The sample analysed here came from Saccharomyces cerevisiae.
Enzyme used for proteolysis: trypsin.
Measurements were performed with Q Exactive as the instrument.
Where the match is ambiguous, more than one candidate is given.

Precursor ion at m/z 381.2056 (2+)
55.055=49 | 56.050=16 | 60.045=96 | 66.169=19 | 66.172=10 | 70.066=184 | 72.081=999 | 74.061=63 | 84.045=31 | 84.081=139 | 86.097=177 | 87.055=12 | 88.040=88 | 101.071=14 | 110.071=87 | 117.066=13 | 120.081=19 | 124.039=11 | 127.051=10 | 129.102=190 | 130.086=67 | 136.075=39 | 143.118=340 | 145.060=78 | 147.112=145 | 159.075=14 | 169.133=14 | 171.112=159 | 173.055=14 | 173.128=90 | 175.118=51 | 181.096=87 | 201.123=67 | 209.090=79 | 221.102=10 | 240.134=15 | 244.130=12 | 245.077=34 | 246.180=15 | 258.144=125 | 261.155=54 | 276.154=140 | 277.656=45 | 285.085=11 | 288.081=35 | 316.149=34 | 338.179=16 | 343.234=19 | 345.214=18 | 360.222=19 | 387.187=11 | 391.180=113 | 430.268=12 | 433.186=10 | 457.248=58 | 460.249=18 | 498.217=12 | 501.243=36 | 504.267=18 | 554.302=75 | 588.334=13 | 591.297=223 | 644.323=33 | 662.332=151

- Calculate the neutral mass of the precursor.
  760.397 Da, calculated as (m/z − 1.00728) × 2.

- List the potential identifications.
  VASIDEK
Estimated probability: 99%

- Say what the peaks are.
  y1 +K = 147.112; y2 +E = 276.154; y3 +D = 391.180; y4 +I = 504.267; y5 +S = 591.297; y6 +A = 662.332; b2 +VA = 171.112; b3 +S = 258.144; y1-H2O = 129.102; y1-NH3 = 130.086; y6-H2O = 644.323; b3-H2O = 240.134; a2 = 143.118; int(AS) = 159.075; int(SI-CO) = 173.128; int(SI) = 201.123; int(DE) = 245.077; int(SID) = 316.149; int(ASID) = 387.187; S immonium = 60.045; V immonium = 72.081; E-H2O immonium = 84.045; K-NH3 immonium = 84.081; L/I immonium = 86.097; D immonium = 88.040

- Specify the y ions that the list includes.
  y1, y2, y3, y4, y5 and y6.

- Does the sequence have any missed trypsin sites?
  Zero.

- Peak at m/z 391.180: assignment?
  The ion observed at m/z 391.180 is y3. It represents the last 3 residues (DEK), charge 1+.

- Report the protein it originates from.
  5-methyltetrahydropteroyltriglutamate--homocysteine methyltransferase (MET6, P05694), residues 409 to 415.